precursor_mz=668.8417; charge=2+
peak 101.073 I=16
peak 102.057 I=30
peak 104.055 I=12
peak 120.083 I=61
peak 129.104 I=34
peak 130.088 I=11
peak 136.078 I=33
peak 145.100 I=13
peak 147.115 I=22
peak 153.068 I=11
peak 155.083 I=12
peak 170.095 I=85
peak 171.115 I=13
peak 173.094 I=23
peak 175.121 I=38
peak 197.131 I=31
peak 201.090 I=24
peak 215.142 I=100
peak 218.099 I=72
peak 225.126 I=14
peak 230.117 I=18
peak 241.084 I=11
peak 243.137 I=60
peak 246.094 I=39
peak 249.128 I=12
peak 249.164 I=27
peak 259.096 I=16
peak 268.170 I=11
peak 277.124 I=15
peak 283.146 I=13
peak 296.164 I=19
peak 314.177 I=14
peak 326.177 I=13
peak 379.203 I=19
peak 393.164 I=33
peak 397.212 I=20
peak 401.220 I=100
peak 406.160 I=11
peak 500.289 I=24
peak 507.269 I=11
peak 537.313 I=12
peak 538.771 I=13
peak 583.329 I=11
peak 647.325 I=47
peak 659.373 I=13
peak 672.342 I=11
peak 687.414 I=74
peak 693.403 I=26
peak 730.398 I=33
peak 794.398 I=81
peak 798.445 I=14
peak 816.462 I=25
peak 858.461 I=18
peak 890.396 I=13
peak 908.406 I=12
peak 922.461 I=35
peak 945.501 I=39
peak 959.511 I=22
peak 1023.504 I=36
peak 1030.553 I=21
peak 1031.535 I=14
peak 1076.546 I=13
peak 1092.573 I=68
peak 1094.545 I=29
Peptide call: ELATQFM(+15.99)VPER
Confidence in the match: confident
Chemical formula: C58H93N15O19S
Monoisotopic mass: 1335.6493 Da
Precursor mass error: +14.6 ppm
Observed mass: 1335.669 Da
Order not fixed by the main ion series: E1-L2, P9-E10
Peak annotations:
peak 101.073 I=16 <immonium Q>
peak 102.057 I=30 <a1>
peak 104.055 I=12 <immonium M>
peak 120.083 I=61 <immonium F>
peak 129.104 I=34 <none>
peak 130.088 I=11 <none>
peak 136.078 I=33 <none>
peak 145.100 I=13 <AT-CO internal>
peak 147.115 I=22 <none>
peak 153.068 I=11 <none>
peak 155.083 I=12 <AT-H2O internal>
peak 170.095 I=85 <none>
peak 171.115 I=13 <none>
peak 173.094 I=23 <AT internal>
peak 175.121 I=38 <y1>
peak 197.131 I=31 <VP internal>
peak 201.090 I=24 <none>
peak 215.142 I=100 <a2>
peak 218.099 I=72 <none>
peak 225.126 I=14 <b2-H2O>
peak 230.117 I=18 <TQ internal>
peak 241.084 I=11 <none>
peak 243.137 I=60 <b2>
peak 246.094 I=39 <none>
peak 249.128 I=12 <none>
peak 249.164 I=27 <none>
peak 259.096 I=16 <none>
peak 268.170 I=11 <none>
peak 277.124 I=15 <none>
peak 283.146 I=13 <none>
peak 296.164 I=19 <b3-H2O>
peak 314.177 I=14 <b3>
peak 326.177 I=13 <VPE internal>
peak 379.203 I=19 <none>
peak 393.164 I=33 <none>
peak 397.212 I=20 <b4-H2O>
peak 401.220 I=100 <y3>
peak 406.160 I=11 <none>
peak 500.289 I=24 <y4>
peak 507.269 I=11 <none>
peak 537.313 I=12 <none>
peak 538.771 I=13 <y9-H2O++>
peak 583.329 I=11 <y5-CH4SO>
peak 647.325 I=47 <y5>
peak 659.373 I=13 <none>
peak 672.342 I=11 <b6-H2O>
peak 687.414 I=74 <none>
peak 693.403 I=26 <none>
peak 730.398 I=33 <y6-CH4SO>
peak 794.398 I=81 <y6>
peak 798.445 I=14 <none>
peak 816.462 I=25 <none>
peak 858.461 I=18 <y7-CH4SO>
peak 890.396 I=13 <none>
peak 908.406 I=12 <none>
peak 922.461 I=35 <y7>
peak 945.501 I=39 <none>
peak 959.511 I=22 <y8-CH4SO>
peak 1023.504 I=36 <y8>
peak 1030.553 I=21 <y9-CH4SO>
peak 1031.535 I=14 <none>
peak 1076.546 I=13 <y9-H2O>
peak 1092.573 I=68 <none>
peak 1094.545 I=29 <y9>
Probable second peptide in the scan: NMFEEPTQTLK (2+), giving y1 147.12, b2 246.09, b3 393.16, y6 687.41, y7 816.46, y8 945.50, y9 1092.57

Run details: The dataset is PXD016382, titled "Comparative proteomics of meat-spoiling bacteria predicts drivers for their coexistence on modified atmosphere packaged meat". Conditions of this sample: material: bacterial cells; medium: meat simulation medium; time: exponential growth phase. The peptides come from proteins digested with trypsin. Acquisition: HCD on Q Exactive HF-X.